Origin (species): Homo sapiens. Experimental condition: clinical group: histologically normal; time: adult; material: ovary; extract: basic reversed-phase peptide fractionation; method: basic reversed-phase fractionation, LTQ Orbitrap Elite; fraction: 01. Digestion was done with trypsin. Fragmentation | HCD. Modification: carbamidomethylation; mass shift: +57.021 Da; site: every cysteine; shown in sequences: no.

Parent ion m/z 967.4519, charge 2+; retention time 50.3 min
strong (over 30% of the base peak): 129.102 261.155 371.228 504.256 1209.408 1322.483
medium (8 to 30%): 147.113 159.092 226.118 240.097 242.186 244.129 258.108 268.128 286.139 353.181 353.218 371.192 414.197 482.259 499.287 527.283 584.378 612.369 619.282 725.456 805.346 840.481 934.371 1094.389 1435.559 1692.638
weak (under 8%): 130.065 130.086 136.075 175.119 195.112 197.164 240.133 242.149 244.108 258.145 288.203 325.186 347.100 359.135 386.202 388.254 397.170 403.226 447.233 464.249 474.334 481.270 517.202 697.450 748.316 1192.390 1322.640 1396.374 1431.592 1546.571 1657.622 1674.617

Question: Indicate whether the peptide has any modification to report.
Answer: No reportable modification.

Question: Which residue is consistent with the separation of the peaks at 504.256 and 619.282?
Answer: The gap comes to 115.026. The residue that fits is aspartate (D), residue mass 115.027.

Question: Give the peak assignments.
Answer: 129.102 is y1-H2O | 130.086 is y1-NH3 | 147.113 is y1 | 159.092 is Imm-W | 240.097 is int(EQ-H2O) | 240.133 is int(KE-H2O) | 242.149 is int(QL) | 242.186 is b2 | 244.108 is int(GW) | 244.129 is y2-NH3 | 258.108 is int(EQ) | 258.145 is int(KE) | 261.155 is y2 | 347.100 is int(CEG) | 353.181 is int(EQL-H2O) | 353.218 is b3-H2O | 359.135 is int(DGW) | 371.192 is int(EQL) | 371.228 is b3 | 386.202 is int(KEQ) | 447.233 is y3 | 482.259 is b4-NH3 | 499.287 is b4 | 504.256 is y4 | 584.378 is a5 | 612.369 is b5 | 619.282 is y5 | 725.456 is b6 | 805.346 is y7 | 840.481 is b7

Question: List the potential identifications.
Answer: LKEQLLDCEGEDGWNK
Est. probability: 99%